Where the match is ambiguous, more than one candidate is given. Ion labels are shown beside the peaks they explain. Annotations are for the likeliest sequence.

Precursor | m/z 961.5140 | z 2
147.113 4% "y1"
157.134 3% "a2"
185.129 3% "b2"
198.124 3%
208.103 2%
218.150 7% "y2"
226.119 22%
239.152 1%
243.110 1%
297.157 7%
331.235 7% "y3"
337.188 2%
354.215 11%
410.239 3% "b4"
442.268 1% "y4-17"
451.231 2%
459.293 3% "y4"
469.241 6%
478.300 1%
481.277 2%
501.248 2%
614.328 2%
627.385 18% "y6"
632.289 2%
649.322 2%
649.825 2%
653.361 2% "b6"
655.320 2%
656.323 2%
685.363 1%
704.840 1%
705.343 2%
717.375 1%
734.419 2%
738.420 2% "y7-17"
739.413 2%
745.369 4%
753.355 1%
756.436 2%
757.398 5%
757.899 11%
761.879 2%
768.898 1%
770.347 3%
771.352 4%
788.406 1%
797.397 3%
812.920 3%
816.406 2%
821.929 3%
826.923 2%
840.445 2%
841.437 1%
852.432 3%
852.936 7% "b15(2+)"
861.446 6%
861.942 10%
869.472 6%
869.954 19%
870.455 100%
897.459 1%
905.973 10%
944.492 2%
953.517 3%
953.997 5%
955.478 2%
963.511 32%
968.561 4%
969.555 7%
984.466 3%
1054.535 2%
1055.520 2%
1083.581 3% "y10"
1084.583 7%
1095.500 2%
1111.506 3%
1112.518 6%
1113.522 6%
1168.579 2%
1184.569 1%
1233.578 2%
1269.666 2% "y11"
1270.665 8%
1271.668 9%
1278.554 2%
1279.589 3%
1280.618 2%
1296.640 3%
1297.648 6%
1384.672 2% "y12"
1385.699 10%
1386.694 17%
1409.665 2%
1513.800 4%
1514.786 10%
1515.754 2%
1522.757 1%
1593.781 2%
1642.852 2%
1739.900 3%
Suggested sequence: LAPQKDWE(me)ANQPAQLAK, probability 40% / anything else, probability 60%
Neutral mass: 1921.013 Da

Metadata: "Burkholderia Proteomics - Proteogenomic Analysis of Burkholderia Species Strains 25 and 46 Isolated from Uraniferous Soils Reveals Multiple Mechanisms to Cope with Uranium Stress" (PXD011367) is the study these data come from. Sample origin: Burkholderia sp. H5.7(2011). Experimental condition: strain: SRS-46; genome: SAMN08567954; material: cells; treatment: untreated (no uranium); dose: 0 µM uranium; time: 1 day; medium: 4 M medium with 0.04% yeast extract. The enzyme used for digestion was trypsin. Data acquired on Q Exactive.